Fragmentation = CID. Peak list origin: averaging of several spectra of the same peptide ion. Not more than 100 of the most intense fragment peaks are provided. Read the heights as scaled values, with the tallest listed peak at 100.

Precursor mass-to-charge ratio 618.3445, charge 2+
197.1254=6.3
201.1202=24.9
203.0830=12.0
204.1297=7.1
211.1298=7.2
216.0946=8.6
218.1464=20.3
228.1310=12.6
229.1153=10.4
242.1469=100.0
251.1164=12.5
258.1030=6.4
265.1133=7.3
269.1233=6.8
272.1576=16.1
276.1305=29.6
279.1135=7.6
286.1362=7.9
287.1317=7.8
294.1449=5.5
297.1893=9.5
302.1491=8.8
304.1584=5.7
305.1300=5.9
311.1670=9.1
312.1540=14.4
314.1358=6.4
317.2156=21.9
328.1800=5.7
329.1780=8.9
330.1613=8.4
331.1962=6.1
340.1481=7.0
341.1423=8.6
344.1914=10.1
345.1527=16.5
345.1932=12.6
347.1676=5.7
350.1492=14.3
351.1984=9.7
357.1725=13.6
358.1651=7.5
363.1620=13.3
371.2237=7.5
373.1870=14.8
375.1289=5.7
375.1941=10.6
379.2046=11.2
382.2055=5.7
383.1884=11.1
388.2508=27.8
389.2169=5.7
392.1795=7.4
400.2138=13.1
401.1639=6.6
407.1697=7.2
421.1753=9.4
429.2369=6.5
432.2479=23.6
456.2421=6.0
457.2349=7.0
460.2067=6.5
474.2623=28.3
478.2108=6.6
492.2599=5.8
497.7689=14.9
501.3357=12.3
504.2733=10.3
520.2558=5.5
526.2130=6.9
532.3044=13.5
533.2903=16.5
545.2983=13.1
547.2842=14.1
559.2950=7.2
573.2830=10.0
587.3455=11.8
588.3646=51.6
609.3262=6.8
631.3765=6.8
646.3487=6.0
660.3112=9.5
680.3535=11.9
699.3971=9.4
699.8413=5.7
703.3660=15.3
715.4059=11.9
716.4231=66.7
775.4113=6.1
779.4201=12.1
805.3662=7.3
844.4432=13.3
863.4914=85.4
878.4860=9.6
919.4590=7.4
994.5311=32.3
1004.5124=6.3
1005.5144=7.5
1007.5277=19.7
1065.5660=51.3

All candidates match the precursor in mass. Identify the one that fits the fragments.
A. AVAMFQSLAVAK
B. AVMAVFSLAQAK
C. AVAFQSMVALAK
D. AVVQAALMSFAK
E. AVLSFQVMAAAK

Answer A: AVAMFQSLAVAK. b and y ions with a match: 16 for A, 7 for B, 8 for C, 3 for D and 5 for E.

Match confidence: very strong, 99%
Ions assigned: 242.1469 b3 | 863.4914 y8 | 716.4231 y7 | 588.3646 y6 | 1065.5660 y10 | 994.5311 y9 | 276.1305 internal FQ | 388.2508 y4 | 201.1202 y2-NH3 | 432.2479 y8 2+ | 317.2156 y3 | 218.1464 y2 | 533.2903 y10 2+ | 345.1527 internal FQS-H2O | 272.1576 internal SLA | 497.7689 y9 2+ | 373.1870 b4 | 350.1492 internal AMF | 363.1620 internal FQS | 400.2138 internal QSLA | 345.1932 a4 | 251.1164 internal MF-CO | 501.3357 y5 | 203.0830 internal AM | 699.3971 y7-NH3 | 311.1670 internal QSL-H2O | 329.1780 internal QSL | 302.1491 internal VAM | 216.0946 internal QS | 279.1135 internal MF | 371.2237 y4-NH3 | 919.4590 b9 | 407.1697 internal MFQ | 609.3262 prec-H2O 2+ | 478.2108 internal AMFQ | 492.2599 a5 | 520.2558 b5